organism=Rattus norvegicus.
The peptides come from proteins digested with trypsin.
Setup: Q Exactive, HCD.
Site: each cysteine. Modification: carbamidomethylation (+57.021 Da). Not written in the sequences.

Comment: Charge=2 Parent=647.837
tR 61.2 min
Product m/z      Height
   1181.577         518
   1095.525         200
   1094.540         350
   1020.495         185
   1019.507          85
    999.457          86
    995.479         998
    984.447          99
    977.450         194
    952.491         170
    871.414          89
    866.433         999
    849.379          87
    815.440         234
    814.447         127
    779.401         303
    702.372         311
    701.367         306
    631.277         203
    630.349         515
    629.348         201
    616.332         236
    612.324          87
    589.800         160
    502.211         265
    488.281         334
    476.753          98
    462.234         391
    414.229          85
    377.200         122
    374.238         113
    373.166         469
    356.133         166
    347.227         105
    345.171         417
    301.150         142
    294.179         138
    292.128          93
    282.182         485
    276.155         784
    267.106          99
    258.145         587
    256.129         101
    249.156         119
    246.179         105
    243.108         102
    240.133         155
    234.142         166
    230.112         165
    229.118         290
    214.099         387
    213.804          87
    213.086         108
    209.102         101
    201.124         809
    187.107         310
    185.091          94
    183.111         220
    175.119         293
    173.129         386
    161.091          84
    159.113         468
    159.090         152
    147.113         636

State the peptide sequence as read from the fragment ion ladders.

Neutral mass 1293.659 Da (precursor m/z 647.837, 2+).

y ladder, starting at 19.018 for water plus a proton, read from the C-terminus:
y1 147.113: +128.095 = K
y2 246.179: +99.066 = V
y3 374.238: +128.059 = Q
y4 488.281: +114.043 = N
y5 616.332: +128.051 = Q
y6 779.401: +163.069 = Y
y7 866.433: +87.032 = S
y8 995.479: +129.046 = E
y9 1094.540: +99.061 = V
y10 1181.577: +87.037 = S
Final y -> MH+: 113.09 = L/I

The peptide that matches is ISVESYQNQVK, with a calculated mass of 1293.656 Da. The steps do not tell L from I, so the letters chosen there are not shown by the ladders.

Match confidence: 0.99
Fragment ions: y1 (147.11), y2 (246.18), y3 (374.24), y4 (488.28), y5 (616.33), y6 (779.40), y7 (866.43), y8 (995.48), y9 (1094.54), y10 (1181.58), b2 (201.12), y8-H2O (977.45), b2-H2O (183.11), b3-H2O (282.18), a2 (173.13)